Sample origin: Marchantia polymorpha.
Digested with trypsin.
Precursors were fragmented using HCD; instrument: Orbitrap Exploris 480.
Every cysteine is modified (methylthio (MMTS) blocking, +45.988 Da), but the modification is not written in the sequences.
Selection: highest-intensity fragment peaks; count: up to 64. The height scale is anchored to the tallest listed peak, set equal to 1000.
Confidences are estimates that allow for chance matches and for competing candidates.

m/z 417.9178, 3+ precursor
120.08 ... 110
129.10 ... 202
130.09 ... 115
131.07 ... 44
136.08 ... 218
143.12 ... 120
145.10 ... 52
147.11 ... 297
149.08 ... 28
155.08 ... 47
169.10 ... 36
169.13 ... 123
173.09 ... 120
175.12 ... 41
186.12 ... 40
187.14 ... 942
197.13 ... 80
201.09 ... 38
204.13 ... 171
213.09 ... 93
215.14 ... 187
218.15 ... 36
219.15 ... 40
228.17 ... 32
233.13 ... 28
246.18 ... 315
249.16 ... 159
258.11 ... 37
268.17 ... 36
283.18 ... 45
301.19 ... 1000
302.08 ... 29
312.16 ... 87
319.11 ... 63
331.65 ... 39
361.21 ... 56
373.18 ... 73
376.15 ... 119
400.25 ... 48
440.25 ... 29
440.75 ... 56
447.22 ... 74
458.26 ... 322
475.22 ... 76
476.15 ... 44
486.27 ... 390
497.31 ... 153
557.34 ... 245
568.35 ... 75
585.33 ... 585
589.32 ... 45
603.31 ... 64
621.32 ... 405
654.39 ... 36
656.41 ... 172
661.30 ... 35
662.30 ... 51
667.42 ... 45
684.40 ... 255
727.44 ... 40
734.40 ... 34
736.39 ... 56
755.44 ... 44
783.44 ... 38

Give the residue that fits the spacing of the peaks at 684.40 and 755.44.
The distance between the peaks is 71.04, which fits the residue mass of alanine (A), 71.04.

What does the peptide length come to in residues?
12 residues in total.

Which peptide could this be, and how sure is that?
RESLVVAPVPGK (99%)

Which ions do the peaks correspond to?
y3+ at 301.19; b5+ at 585.33; b4+ at 486.27; y1+ at 147.11; b6+ at 684.40; a5+ at 557.34; y1-H2O+ at 129.10; a6+ at 656.41; y2+ at 204.13; y5++ at 249.16; y5+ at 497.31; y1-NH3+ at 130.09; y6+ at 568.35; b3+ at 373.18; y4+ at 400.25; y3-H2O+ at 283.18; y7+ at 667.42; b7+ at 755.44; y2-H2O+ at 186.12; a7+ at 727.44; VAP internal at 268.17